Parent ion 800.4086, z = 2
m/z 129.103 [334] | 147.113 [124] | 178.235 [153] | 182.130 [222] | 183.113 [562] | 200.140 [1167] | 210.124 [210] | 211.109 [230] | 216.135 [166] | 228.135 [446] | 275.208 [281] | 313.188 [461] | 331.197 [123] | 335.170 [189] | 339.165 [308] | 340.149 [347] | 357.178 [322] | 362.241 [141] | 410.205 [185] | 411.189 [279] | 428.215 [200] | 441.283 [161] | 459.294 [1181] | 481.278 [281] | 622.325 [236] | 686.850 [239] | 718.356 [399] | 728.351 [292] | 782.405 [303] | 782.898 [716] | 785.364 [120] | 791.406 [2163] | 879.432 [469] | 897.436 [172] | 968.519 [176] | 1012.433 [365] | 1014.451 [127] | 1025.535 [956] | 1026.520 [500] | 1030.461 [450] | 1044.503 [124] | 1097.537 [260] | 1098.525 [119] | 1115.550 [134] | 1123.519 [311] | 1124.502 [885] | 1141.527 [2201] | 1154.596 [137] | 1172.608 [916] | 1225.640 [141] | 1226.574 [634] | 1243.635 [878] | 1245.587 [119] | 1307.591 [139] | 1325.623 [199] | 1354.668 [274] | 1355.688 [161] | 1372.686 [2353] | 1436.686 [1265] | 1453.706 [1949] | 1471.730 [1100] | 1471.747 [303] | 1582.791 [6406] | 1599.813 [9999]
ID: no reliable match

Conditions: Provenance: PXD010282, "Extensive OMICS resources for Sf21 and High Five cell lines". Organisms in this study: Spodoptera frugiperda and Trichoplusia ni. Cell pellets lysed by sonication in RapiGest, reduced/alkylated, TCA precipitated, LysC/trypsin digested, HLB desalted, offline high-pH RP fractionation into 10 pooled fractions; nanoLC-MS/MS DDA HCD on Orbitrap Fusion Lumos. Recorded for this sample: strain: High Five; material: cells; extract: tryptic peptides, high pH reversed-phase prefractionated; method: MaxQuant Andromeda peak list, HCD FTMS. Protease used: trypsin. Note that fragments of known charge are reported as if singly charged.